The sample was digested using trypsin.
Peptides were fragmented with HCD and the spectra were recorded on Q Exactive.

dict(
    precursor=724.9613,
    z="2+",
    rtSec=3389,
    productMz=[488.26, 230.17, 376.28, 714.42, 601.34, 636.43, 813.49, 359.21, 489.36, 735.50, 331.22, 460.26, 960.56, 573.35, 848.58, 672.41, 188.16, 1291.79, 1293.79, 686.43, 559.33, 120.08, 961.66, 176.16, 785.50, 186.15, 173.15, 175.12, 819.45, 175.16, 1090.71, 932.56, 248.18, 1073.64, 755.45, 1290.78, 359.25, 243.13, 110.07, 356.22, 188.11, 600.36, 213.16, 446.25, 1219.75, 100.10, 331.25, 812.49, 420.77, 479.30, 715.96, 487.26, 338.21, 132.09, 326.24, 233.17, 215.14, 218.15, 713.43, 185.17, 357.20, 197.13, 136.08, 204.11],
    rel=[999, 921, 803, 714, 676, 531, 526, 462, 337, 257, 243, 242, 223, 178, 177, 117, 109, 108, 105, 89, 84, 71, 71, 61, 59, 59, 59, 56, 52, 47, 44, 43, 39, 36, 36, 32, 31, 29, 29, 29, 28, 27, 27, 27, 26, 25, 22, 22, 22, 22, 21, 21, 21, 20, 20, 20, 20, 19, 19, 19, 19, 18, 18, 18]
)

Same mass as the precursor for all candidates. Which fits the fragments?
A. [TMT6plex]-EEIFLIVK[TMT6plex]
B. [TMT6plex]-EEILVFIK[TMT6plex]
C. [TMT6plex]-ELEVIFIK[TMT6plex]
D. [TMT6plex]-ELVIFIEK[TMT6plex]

Choice B ([TMT6plex]-EEILVFIK[TMT6plex]). Number of matched b and y ions: 8 for A, 14 for B, 10 for C and 4 for D.

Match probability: 99%
Interpreted peaks: y1 (376.28) | y2 (489.36) | y3 (636.43) | y4 (735.50) | y5 (848.58) | y6 (961.66) | y7 (1090.71) | b1 (359.21) | b2 (488.26) | b3 (601.34) | b4 (714.42) | b5 (813.49) | b6 (960.56) | b7 (1073.64) | y1-NH3 (359.25) | a1 (331.22) | a2 (460.26) | a3 (573.35) | a4 (686.43) | a5 (785.50) | a6 (932.56) | p-H2O++ (715.96) | int LV-CO (185.17) | int LV (213.16) | int EI-CO (215.14) | int EI (243.13) | int ILV (326.24) | int EIL-H2O (338.21) | int EIL (356.22) | imm F (120.08) | cleaved tag (230.17)